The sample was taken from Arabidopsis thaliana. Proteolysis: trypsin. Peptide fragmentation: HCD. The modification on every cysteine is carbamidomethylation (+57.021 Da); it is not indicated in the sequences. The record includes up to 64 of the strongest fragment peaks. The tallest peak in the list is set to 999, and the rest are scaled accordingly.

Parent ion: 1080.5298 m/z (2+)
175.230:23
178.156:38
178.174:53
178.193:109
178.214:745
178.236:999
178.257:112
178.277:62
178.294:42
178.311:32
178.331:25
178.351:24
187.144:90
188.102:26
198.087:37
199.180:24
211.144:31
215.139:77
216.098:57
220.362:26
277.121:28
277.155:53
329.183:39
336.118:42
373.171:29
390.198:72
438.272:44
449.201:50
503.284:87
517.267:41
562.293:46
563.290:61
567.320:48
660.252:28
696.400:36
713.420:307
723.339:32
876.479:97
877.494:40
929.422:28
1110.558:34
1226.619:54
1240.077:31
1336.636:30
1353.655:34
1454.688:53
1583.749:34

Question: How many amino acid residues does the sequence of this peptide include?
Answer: Its length is 18 residues.

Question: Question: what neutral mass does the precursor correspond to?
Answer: With 1.00728 as the proton mass, (m/z − 1.00728) × 2 = 2159.045 Da.

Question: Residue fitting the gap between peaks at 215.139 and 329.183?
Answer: The difference is 114.044, which corresponds to asparagine (N), residue mass 114.043.

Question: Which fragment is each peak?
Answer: 390.198 y3; 503.284 y4; 713.420 y6; 876.479 y7; 1353.655 y11; 1583.749 y13; 215.139 b2; 329.183 b3; 373.171 y3-NH3; 696.400 y6-NH3; 1336.636 y11-NH3; 187.144 a2; 438.272 PLLN internal

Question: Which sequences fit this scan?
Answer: TINTFETQDSFYPLLNEK - 99%

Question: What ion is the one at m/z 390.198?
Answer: m/z 390.198, ion y3, the last 3 residues (NEK), charge 1+.

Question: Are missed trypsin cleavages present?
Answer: The peptide contains none.